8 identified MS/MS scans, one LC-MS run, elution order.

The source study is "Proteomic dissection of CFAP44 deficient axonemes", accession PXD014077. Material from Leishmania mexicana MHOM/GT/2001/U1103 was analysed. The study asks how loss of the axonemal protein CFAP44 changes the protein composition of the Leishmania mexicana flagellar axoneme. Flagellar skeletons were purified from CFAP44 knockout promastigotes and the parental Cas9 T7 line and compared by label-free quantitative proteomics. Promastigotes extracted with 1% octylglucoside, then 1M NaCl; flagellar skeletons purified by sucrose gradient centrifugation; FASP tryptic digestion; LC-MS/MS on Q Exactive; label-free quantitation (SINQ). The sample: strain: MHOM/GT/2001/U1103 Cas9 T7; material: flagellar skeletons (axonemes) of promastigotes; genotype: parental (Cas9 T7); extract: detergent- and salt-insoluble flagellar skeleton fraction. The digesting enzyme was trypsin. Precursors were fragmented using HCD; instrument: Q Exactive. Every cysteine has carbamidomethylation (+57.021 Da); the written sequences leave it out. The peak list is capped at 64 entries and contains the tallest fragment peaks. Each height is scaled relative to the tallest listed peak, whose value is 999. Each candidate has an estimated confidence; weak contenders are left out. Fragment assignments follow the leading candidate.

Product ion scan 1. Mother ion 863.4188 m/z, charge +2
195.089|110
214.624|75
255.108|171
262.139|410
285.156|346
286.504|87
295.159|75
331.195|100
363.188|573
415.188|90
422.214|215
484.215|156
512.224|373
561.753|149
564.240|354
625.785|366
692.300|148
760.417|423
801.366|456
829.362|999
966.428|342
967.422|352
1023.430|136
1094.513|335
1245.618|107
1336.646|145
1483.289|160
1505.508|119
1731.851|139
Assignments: 262.139 is y2 +DK; 363.188 is y3 +T; 760.417 is y7; 564.240 is b4; 692.300 is b5 +Q; 829.362 is b6 +H; 966.428 is b7 +H; 1023.430 is b8 +G; 512.224 is b8²⁺; 561.753 is b9²⁺ +V; 625.785 is b10²⁺ +Q; 255.108 is b2-NH3; 801.366 is a6; 195.089 is int(HG); 285.156 is int(GVQ); 422.214 is int(HGVQ)
Top candidate: DRYEQHHGVQITDK (confident)
Elemental formula: C73H112N24O25
Precursor mass error: +0.0 ppm
Source protein: ATP-dependent Clp protease subunit, heat shock protein 100 (HSP100) (LMXM_08_29_1270, E9ALU6)
Species: Leishmania mexicana
Order not fixed by the main ion series: D1-E4, D13-K14

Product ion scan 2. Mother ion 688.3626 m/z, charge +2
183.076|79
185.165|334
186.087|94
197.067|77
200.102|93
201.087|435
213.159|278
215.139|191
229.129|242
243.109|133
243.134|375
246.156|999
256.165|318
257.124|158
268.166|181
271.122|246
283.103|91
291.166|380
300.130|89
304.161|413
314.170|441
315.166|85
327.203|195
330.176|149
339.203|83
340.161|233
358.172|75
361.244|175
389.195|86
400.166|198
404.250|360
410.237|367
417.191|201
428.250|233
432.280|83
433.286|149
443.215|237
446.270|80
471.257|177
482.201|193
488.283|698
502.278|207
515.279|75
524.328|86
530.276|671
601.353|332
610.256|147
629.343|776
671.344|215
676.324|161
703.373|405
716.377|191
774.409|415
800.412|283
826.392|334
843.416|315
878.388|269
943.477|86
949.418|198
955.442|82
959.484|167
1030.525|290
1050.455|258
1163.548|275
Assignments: 304.161 is y2 +ER; 676.324 is y5 +EKD; 878.388 is y7 +SD; 949.418 is y8 +A; 1163.548 is y10 +LT; 213.159 is b2 +LV; 185.165 is a2
Top candidate: LVLTASDEKDER (fairly confident)
Elemental formula: C57H98N16O23
Precursor mass error: +8.4 ppm
Source protein: ADP/ATP translocase (LMXM_14_0990, E9APU4)
Species: Leishmania mexicana
Order not fixed by the main ion series: L1-V2, L3-T4, S6-D7, E8-D10, E11-R12

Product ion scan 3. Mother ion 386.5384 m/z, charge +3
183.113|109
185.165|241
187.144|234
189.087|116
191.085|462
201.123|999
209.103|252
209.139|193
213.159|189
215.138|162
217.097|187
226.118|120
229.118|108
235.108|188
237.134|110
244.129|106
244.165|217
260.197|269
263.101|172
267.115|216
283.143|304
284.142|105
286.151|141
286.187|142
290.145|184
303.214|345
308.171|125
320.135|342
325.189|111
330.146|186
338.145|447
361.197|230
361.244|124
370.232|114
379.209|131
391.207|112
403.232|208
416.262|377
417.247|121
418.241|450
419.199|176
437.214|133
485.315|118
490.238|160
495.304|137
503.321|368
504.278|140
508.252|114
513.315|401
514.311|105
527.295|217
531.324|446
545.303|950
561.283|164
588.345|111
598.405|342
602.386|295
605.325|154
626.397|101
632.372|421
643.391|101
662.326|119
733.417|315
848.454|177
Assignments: 260.197 is y2 +LK; 361.244 is y3 +T; 503.321 is y5 +AA; 602.386 is y6 +V; 191.085 is a2
Top candidate: SMEAHVAATLK (fairly confident)
Elemental formula: C49H84N14O16S
Precursor mass error: +2.0 ppm
Source protein: Uncharacterized protein (LMXM_15_0260, E9AQ27)
Species: Leishmania mexicana
Order not fixed by the main ion series: S1-H5, L10-K11

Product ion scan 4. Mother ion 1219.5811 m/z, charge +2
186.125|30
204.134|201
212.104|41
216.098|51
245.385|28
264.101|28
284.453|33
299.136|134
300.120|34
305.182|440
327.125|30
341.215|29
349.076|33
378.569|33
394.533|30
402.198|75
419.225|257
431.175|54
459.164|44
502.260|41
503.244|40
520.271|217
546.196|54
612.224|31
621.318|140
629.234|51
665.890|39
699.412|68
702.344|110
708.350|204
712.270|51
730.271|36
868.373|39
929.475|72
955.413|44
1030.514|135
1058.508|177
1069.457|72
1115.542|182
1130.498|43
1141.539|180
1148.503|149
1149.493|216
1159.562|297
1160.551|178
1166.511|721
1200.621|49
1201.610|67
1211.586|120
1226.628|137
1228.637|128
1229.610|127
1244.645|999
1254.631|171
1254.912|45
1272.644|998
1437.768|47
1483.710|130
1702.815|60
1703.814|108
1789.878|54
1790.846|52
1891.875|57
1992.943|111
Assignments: 204.134 is y2 +GK; 305.182 is y3 +T; 419.225 is y4 +N; 520.271 is y5 +T; 621.318 is y6 +T; 708.350 is y7 +S; 868.373 is y8 +C; 955.413 is y9 +S; 1069.457 is y10 +N; 1166.511 is y11 +P; 702.344 is b6; 929.475 is b8 +LN; 1058.508 is b9 +E; 1159.562 is b10 +T; 1272.644 is b11 +I; 186.125 is y2-H2O; 402.198 is y4-NH3; 502.260 is y5-H2O; 503.244 is y5-NH3; 1148.503 is y11-H2O; 1149.493 is y11-NH3; 300.120 is b3-H2O; 1141.539 is b10-H2O; 1254.631 is b11-H2O; 1030.514 is a9; 1244.645 is a11; 212.104 is int(PN); 216.098 is int(TN); 299.136 is int(PNS); 459.164 is int(PNSC); 546.196 is int(PNSCS)
Top candidate: ESTIDRLNETIPNSCSTTNTGK (confident)
Elemental formula: C97H164N30O41S
Precursor mass error: +3.5 ppm
Source protein: Paraflagellar rod component (LMXM_18_1640, E9ARU9)
Species: Leishmania mexicana
Order not fixed by the main ion series: E1-R6, L7-N8, G21-K22

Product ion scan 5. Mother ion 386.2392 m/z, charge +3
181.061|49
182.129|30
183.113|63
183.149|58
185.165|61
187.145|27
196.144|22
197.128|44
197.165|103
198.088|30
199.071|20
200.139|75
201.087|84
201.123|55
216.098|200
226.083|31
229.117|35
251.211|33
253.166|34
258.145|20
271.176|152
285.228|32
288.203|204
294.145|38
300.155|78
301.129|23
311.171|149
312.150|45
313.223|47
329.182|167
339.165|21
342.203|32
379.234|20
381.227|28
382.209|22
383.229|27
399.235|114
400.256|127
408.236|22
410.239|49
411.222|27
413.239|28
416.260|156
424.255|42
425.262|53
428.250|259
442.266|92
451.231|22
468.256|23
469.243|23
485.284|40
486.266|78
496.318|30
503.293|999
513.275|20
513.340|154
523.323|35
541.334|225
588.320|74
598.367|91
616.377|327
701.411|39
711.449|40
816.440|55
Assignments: 288.203 is y2 +LR; 416.260 is y3 +Q; 503.293 is y4 +S; 616.377 is y5 +L; 200.139 is b2 +KA; 329.182 is b3 +E; 428.250 is b4 +V; 541.334 is b5 +L; 271.176 is y2-NH3; 399.235 is y3-NH3; 485.284 is y4-H2O; 486.266 is y4-NH3; 598.367 is y5-H2O; 711.449 is y6-H2O; 182.129 is b2-H2O; 183.113 is b2-NH3; 311.171 is b3-H2O; 410.239 is b4-H2O; 411.222 is b4-NH3; 523.323 is b5-H2O; 400.256 is a4; 513.340 is a5; 198.088 is int(SQ-H2O); 201.087 is int(AE); 201.123 is int(LS); 216.098 is int(SQ); 229.117 is int(EV); 300.155 is int(AEV); 342.203 is int(EVL); 413.239 is int(AEVL); 442.266 is int(LLSQ)
Top candidate: KAEVLLSQLR (confident)
Elemental formula: C51H93N15O15
Precursor mass error: -1.5 ppm
Source protein: EF-hand domain-containing protein (LMXM_11_0810, E9ANM5)
Species: Leishmania mexicana
Order not fixed by the main ion series: K1-A2, L9-R10

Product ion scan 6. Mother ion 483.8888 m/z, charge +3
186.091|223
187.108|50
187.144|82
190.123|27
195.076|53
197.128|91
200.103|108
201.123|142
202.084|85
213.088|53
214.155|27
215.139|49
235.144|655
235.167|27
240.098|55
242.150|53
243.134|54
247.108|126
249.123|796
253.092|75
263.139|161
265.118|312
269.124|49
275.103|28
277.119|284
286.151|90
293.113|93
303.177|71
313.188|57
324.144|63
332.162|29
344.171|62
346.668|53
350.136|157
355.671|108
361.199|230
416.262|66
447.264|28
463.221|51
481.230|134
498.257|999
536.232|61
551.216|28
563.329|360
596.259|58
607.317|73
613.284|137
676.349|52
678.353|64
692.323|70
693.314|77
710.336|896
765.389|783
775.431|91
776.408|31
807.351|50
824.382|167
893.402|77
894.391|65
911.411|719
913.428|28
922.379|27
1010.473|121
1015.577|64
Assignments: 361.199 is y2 +WR; 498.257 is y3 +H; 613.284 is y4 +D; 710.336 is y5 +P; 355.671 is y5²⁺; 824.382 is y6 +N; 911.411 is y7 +S; 1010.473 is y8 +V; 277.119 is b2 +FE; 344.171 is y2-NH3; 481.230 is y3-NH3; 596.259 is y4-NH3; 692.323 is y5-H2O; 693.314 is y5-NH3; 346.668 is y5-H2O²⁺; 807.351 is y6-NH3; 893.402 is y7-H2O; 894.391 is y7-NH3; 536.232 is b9-H2O²⁺; 249.123 is a2; 187.108 is int(VS); 202.084 is int(SN); 213.088 is int(PD); 235.144 is int(YV-CO); 253.092 is int(DH); 263.139 is int(YV); 265.118 is int(EY-CO); 275.103 is int(EY-H2O); 293.113 is int(EY); 324.144 is int(HW)
Top candidate: FEYVSNPDHWR (confident)
Elemental formula: C67H88N18O19
Precursor mass error: -1.9 ppm
Source protein: Paraflagellar rod component (LMXM_32_0610, E9B3P3)
Species: Leishmania mexicana
Order not fixed by the main ion series: F1-E2, W10-R11
Another precursor seems to contribute: TVSDFLQR, 2+, precursor 483.26. Ions: 201.123 is b2; 303.177 is y2; 416.262 is y3; 563.329 is y4; 678.353 is y5; 765.389 is y6

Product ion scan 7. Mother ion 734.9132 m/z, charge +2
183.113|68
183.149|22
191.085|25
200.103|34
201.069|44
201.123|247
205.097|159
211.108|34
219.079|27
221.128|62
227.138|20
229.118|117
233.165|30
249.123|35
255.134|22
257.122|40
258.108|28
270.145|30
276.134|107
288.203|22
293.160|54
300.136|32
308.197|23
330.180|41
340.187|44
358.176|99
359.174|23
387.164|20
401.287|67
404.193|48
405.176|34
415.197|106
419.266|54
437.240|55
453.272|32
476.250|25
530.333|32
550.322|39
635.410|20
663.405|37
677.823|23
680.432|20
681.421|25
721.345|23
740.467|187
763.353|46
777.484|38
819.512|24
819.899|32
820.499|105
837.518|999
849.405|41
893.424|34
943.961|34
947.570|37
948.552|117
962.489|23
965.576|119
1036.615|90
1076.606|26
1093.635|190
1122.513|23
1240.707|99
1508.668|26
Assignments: 288.203 is y2 +LR; 401.287 is y3 +L; 530.333 is y4 +E; 740.467 is y6 +PL; 837.518 is y7 +P; 419.266 is y7²⁺; 965.576 is y8 +Q; 1036.615 is y9 +A; 1093.635 is y10 +G; 1240.707 is y11 +F; 229.118 is b2 +EV; 819.512 is y7-H2O; 820.499 is y7-NH3; 947.570 is y8-H2O; 948.552 is y8-NH3; 1076.606 is y10-NH3; 211.108 is b2-H2O; 358.176 is b3-H2O; 415.197 is b4-H2O; 201.123 is a2; 200.103 is int(AQ); 205.097 is int(FG); 257.122 is int(GAQ); 276.134 is int(FGA); 308.197 is int(PPL); 340.187 is int(PLE); 404.193 is int(FGAQ); 437.240 is int(PPLE); 453.272 is int(PLEL); 550.322 is int(PPLEL); 663.405 is int(PPLELL)
Top candidate: EVFGAQPPLELLR (confident)
Elemental formula: C68H109N17O19
Precursor mass error: +2.2 ppm
Source protein: Dynein heavy chain (LMXM_23_1310, E9AWF1)
Species: Leishmania mexicana
Order not fixed by the main ion series: E1-V2, P8-L9, L12-R13

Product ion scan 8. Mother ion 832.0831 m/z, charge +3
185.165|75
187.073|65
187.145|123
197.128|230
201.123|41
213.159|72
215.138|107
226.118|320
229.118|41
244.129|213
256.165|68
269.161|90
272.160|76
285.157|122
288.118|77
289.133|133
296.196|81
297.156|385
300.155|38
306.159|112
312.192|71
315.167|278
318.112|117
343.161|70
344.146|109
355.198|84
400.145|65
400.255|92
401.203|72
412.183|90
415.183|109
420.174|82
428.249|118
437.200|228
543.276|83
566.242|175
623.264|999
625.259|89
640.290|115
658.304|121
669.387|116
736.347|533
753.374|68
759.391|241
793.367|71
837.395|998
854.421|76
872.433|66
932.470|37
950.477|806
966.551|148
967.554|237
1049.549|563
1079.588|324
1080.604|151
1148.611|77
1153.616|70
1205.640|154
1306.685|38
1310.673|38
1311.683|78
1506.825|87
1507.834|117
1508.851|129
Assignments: 306.159 is y2 +MR; 437.200 is y3 +M; 566.242 is y4 +E; 623.264 is y5 +G; 736.347 is y6 +I; 837.395 is y7 +T; 950.477 is y8 +L; 1049.549 is y9 +V; 1148.611 is y10 +V; 1205.640 is y11 +G; 1306.685 is y12 +T; 244.129 is b3 +AAT; 315.167 is b4 +A; 428.249 is b5 +I; 543.276 is b6 +D; 658.304 is b7 +D; 872.433 is b9 +IT; 289.133 is y2-NH3; 420.174 is y3-NH3; 932.470 is y8-H2O; 226.118 is b3-H2O; 297.156 is b4-H2O; 640.290 is b7-H2O; 753.374 is b8-H2O; 854.421 is b9-H2O; 400.255 is a5; 185.165 is int(VL-CO); 187.073 is int(GE); 187.145 is int(IT-CO); 197.128 is int(IT-H2O); 201.123 is int(ID-CO); 213.159 is int(VL); 215.138 is int(IT); 229.118 is int(ID); 256.165 is int(GVV); 272.160 is int(ITG); 300.155 is int(AID); 318.112 is int(GEM); 344.146 is int(IDD); 401.203 is int(TAID); 415.183 is int(AIDD)
Top candidate: AATAIDDITGDGSTGVVLTIGEMMR (fairly confident)
Elemental formula: C103H176N28O39S2
Precursor mass error: +7.4 ppm
Source protein: Chaperonin TCP20 (LMXM_13_1660, E9APJ0)
Species: Leishmania mexicana
Order not fixed by the main ion series: A1-T3, I8-T9, G10-S13, M24-R25